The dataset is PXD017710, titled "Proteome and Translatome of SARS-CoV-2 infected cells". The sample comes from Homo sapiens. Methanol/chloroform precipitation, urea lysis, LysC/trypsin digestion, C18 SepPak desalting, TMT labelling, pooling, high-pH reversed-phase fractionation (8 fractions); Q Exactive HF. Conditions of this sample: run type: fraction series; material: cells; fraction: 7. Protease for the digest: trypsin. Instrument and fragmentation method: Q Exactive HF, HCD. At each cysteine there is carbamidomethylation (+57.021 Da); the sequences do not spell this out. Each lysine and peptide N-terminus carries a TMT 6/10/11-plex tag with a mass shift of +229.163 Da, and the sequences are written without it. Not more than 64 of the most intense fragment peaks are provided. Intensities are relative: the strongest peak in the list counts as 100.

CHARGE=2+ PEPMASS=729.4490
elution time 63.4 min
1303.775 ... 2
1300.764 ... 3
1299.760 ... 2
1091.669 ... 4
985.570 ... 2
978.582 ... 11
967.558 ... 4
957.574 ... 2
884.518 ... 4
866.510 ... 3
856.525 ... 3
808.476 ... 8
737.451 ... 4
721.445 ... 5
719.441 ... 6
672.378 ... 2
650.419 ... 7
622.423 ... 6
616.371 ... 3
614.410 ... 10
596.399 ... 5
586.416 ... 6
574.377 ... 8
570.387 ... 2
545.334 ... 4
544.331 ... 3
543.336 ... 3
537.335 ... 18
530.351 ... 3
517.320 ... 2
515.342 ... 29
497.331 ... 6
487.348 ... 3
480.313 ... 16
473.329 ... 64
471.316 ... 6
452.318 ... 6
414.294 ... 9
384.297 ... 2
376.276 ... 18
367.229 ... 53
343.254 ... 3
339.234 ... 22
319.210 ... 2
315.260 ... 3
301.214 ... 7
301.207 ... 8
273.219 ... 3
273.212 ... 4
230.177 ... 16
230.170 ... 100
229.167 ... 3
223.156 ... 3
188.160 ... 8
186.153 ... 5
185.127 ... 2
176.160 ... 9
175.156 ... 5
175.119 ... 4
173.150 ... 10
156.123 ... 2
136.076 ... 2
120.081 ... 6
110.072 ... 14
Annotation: 110.072 is immonium H; 120.081 is immonium F; 230.170 is cleaved tag; 339.234 is a1; 367.229 is b1; 376.276 is y1; 452.318 is a2; 473.329 is y2; 480.313 is b2; 537.335 is b3; 574.377 is y3; 622.423 is a4; 650.419 is b4; 719.441 is b5-H2O; 721.445 is y4; 737.451 is b5; 808.476 is y5; 856.525 is a6; 866.510 is b6-H2O; 884.518 is b6; 957.574 is a7; 967.558 is b7-H2O; 978.582 is y7; 985.570 is b7; 1091.669 is y8
Proposed peptide: HIGISFTPK, probability 0.99
Modifications: only the fixed ones
Matched intensity: 66%
Bond coverage: 8 of 8
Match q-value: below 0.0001
Protein: Filamin-C (FLNC, Q14315)
Observed mass: 1456.883 Da
Order not shown by the fragments: none